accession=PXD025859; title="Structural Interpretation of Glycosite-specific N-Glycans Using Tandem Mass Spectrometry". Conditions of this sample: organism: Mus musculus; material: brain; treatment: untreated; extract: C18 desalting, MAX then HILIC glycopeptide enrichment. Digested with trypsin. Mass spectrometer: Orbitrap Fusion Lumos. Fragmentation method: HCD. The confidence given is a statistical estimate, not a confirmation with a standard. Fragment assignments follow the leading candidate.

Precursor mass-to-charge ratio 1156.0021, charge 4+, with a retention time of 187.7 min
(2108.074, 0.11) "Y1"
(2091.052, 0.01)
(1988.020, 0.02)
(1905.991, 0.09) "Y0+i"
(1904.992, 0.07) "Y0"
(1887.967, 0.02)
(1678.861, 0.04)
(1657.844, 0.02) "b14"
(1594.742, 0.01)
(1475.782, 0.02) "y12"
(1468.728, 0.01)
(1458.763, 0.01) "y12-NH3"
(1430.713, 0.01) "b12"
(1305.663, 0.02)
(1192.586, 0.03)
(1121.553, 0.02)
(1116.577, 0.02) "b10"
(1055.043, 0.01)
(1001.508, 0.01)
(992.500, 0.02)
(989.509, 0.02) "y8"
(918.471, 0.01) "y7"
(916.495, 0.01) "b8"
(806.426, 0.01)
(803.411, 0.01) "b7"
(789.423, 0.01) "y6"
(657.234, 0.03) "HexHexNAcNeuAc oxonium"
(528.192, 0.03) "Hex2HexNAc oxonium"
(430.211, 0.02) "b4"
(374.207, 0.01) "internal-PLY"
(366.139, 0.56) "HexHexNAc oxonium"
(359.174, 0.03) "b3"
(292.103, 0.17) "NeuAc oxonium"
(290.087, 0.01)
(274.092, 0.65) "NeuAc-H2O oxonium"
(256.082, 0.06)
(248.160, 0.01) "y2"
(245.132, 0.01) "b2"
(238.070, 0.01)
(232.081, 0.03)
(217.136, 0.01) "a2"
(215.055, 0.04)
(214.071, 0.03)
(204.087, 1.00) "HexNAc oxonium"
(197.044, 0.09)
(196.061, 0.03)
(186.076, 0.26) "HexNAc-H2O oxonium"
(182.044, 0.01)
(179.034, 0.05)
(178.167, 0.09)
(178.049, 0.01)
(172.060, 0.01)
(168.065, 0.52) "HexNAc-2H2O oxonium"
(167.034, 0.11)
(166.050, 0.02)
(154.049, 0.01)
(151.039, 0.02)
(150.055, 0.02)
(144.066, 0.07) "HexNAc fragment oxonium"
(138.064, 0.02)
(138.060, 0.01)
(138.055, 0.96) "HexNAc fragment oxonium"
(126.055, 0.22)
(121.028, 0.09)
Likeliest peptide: LMNAPLYLAEWQNITK with an N-glycan of about 2716 Da, composition not settled (90%)
Measured neutral mass: 4619.979 Da